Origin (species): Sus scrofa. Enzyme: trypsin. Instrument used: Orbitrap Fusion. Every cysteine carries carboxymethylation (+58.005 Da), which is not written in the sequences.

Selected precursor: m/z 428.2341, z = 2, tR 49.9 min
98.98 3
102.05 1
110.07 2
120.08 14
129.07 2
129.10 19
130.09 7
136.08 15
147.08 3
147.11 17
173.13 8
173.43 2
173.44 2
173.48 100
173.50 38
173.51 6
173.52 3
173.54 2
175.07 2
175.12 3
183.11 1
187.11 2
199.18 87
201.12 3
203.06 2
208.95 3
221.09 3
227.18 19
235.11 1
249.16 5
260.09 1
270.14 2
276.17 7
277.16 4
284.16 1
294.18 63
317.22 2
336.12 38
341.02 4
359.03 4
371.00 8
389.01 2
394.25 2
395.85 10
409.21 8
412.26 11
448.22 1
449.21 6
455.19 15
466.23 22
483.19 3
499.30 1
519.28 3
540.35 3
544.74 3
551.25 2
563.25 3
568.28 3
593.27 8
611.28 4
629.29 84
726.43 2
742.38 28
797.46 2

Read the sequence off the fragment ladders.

The precursor sits at m/z 428.2341 with charge 2+, so the neutral mass is 854.454 Da.

Beginning at water plus a proton (19.018), read the y ions from the C-terminus:
y1 147.11: +128.09 = K
y2 294.18: +147.07 = F
y3 409.21: +115.03 = D
y4 466.23: +57.02 = G
y5 629.29: +163.06 = Y
y6 742.38: +113.09 = L/I
From the last y ion up to MH+: 113.08 = L/I

We match the spectrum to ILYGDFK, calculated mass 854.454 Da. Telling L from I takes more than these masses.

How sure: secure, 99%
Peak assignments: y(1)+ 147.11; y(2)+ 294.18; y(3)+ 409.21; y(4)+ 466.23; y(5)+ 629.29; y(6)+ 742.38; b(2)+ 227.18; y(1)-H2O+ 129.10; y(1)-NH3+ 130.09; y(2)-H2O+ 276.17; y(2)-NH3+ 277.16; y(4)-H2O+ 448.22; y(4)-NH3+ 449.21; y(5)-H2O+ 611.28; a(2)+ 199.18; int. YG 221.09; int. YGD 336.12; int. YGDF 483.19; imm(F) 120.08; imm(Y) 136.08
Likely also present: SSISLAWKPPAK (3+, m/z 428.92): b(2)+ 175.07; y(4)+ 412.26; y(5)+ 540.35; y(6)+ 726.43; y(7)+ 797.46